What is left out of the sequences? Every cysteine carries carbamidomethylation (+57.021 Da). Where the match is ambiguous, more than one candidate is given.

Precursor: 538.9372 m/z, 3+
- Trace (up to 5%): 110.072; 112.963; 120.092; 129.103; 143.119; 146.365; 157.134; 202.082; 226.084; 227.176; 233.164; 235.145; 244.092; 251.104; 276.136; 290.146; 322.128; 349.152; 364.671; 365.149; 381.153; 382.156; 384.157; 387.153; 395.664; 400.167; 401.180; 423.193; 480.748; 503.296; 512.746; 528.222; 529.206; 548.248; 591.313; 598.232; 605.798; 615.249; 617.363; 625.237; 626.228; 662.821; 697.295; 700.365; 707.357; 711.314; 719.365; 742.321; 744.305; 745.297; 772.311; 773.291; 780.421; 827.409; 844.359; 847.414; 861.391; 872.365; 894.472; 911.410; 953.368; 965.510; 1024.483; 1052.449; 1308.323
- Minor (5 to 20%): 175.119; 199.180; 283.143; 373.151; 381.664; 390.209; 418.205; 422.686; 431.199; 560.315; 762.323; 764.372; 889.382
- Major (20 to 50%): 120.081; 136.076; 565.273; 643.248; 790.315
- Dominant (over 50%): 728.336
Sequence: ILNSYLM[Oxidation]GM[Oxidation]GLSQR
How sure: 99%
Formula: C68H115N19O22S2 | Theoretical neutral mass: 1613.7905 Da | Error: -0.5 ppm | Matched intensity: 18% | Bond coverage: 9 of 13 | Order taken from the database: N3-Y5, S12-Q13
Peak assignments: 136.076 imm(Y); 175.119 y1; 199.180 a2; 227.176 b2; 390.209 y3; 480.748 y9-64^2; 503.296 y4; 512.746 y9^2; 560.315 y5; 591.313 b5; 707.357 y6; 764.372 y7; 847.414 y8-64; 911.410 y8; 1024.483 y9
Further peaks fit a co-eluting peptide: FDHENFVYFQDR [z=3] - 290.146 y2; 418.205 y3; 529.206 b4; 565.273 y4; 643.248 b5; 728.336 y5; 790.315 b6; 827.409 y6; 889.382 b7; 1052.449 b8

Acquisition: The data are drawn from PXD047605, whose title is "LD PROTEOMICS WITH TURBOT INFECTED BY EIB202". Material from Scophthalmus maximus was analysed. Liver homogenised in sucrose buffer, lipid droplets purified by ultracentrifugation and washing, proteins extracted; 4D label-free LC-MS/MS on Q Exactive HF. Experimental condition: material: liver lipid droplets; time: 48 hours post-injection; treatment: PBS injection (control). Peptides were generated by digestion with trypsin. The instrument was Q Exactive HF, and the fragmentation method was HCD.